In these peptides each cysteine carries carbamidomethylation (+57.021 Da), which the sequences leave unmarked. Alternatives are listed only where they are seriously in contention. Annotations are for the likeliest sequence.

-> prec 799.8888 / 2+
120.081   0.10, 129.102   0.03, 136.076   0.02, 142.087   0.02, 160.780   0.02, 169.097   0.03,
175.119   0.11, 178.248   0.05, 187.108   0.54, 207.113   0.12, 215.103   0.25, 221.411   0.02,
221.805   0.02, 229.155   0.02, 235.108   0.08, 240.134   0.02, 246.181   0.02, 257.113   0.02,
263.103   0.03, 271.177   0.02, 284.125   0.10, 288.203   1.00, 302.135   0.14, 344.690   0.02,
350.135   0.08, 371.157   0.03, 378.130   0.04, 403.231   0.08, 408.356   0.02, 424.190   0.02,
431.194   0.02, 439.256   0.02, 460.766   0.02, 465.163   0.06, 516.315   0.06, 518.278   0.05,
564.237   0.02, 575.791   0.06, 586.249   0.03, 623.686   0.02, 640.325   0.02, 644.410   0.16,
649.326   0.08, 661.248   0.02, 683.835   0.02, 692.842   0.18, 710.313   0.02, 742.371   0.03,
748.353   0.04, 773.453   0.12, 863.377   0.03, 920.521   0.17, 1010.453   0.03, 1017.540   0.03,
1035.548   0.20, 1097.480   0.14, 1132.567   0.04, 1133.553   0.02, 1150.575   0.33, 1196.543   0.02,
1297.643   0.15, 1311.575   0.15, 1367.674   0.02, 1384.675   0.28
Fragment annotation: 175.119 = y1; 288.203 = y2; 403.231 = y3; 516.315 = y4; 644.410 = y5; 773.453 = y6; 920.521 = y7; 460.766 = y7++; 1035.548 = y8; 518.278 = y8++; 1150.575 = y9; 575.791 = y9++; 1297.643 = y10; 649.326 = y10++; 1384.675 = y11; 692.842 = y11++; 742.371 = y12++; 215.103 = b2; 302.135 = b3; 564.237 = b5; 1196.543 = b10; 1311.575 = b11; 271.177 = y2-NH3; 1017.540 = y8-H2O; 1132.567 = y9-H2O; 1133.553 = y9-NH3; 640.325 = y10-H2O++; 683.835 = y11-H2O++; 284.125 = b3-H2O; 431.194 = b4-H2O; 661.248 = b6-H2O; 187.108 = a2; 207.113 = internal-SF-CO; 235.108 = internal-SF; 263.103 = internal-FD; 350.135 = internal-SFD; 378.130 = internal-FDD; 465.163 = internal-SFDD; 120.081 = imm F
Putative peptide: DVSFDDFEKLDIR, near certain, 99%
Modified residues: none
Molecular formula: C71H107N17O25
Matched intensity: 88%
Bonds covered: 12 of 12
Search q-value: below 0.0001
Protein: Methionine--tRNA ligase (metG, A0A2M8TIC0)
Measured neutral mass: 1597.763 Da

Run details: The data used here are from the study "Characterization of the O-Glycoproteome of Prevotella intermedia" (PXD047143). Species: Prevotella intermedia ATCC 25611 = DSM 20706. Recorded for this sample: strain: ATCC 25611. Digestion: trypsin. For these measurements the instrument was Orbitrap Fusion Lumos.